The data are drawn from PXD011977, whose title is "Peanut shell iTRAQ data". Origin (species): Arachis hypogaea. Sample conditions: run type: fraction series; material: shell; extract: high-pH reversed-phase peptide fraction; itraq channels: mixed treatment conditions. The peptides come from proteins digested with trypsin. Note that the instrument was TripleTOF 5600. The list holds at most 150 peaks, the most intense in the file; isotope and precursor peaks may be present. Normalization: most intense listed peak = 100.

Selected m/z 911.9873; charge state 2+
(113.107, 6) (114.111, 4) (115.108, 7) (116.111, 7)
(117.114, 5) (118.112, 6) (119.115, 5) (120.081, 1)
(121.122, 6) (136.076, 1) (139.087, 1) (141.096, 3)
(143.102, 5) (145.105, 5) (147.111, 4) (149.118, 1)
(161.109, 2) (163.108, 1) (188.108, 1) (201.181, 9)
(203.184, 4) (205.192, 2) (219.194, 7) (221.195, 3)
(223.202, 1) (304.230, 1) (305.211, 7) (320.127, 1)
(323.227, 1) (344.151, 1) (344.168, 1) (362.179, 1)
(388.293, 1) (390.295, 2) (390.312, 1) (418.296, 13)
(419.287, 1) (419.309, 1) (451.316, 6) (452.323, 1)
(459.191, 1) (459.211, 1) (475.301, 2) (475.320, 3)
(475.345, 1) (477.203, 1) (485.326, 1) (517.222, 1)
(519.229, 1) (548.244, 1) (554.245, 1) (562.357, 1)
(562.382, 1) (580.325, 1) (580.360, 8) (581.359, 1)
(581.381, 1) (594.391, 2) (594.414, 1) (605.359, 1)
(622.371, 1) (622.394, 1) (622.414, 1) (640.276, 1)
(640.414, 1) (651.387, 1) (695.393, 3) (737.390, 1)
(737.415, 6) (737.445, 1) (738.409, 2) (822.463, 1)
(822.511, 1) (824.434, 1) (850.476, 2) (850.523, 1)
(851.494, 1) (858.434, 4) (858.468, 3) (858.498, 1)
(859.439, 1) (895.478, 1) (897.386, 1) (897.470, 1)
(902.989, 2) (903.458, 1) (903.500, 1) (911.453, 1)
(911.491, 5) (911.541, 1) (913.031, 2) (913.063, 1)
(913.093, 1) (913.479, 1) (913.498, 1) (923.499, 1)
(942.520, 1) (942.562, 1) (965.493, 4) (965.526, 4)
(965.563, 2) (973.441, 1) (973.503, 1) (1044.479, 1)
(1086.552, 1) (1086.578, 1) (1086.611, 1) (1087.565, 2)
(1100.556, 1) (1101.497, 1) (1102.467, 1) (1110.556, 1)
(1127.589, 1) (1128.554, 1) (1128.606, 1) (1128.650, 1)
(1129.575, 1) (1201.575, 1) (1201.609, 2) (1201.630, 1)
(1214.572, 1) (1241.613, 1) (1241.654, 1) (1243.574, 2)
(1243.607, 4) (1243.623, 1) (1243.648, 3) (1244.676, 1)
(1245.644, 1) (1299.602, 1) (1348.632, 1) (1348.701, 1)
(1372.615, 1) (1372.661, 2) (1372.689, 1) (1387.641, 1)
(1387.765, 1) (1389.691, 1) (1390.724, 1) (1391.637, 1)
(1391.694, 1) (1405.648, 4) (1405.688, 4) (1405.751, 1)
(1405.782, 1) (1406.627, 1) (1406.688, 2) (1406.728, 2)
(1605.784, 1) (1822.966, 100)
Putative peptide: [+304.2054]-IGFDLDYDEK[+304.2054] (high)
Formula: C69[13C]14H127N17[15N]2O26 | Theoretical neutral mass: 1821.9610 Da | Mass error: -0.5 ppm | Cleavages seen: 8 of 9 | Protein: Clp R domain-containing protein (Ahy_A08g041178, A0A445C1V2) | Location: 805-814 | Species: Arachis hypogaea | Neutral mass: 1821.960 Da | Stretches of unproven order: L5-D6
Fragment annotation:
  1822.966 precursor
  418.296 b(1)
  580.360 y(2)
  115.108 reporter
  305.211 cleaved tag
  116.111 reporter
  737.415 b(4)
  113.107 reporter
  118.112 reporter
  451.316 y(1)
  121.122 reporter
  119.115 reporter
  117.114 reporter
  114.111 reporter
  1405.688 y(9)
  965.526 b(6)
  858.434 y(4)
  475.320 b(2)
  695.393 y(3)
  390.295 a(1)
  1372.661 b(9)
  1201.609 y(7)
  594.391 a(3)
  902.989 precursor-H2O²⁺
  622.394 b(3)
  136.076 Y immonium
  1348.632 y(8)
  1243.623 b(8)
  562.357 y(2)-H2O
  1086.578 y(6)
  859.439 y(4) M+1
  320.127 int. GFD
  581.359 y(2) M+1
  452.323 y(1) M+1
  1128.606 b(7)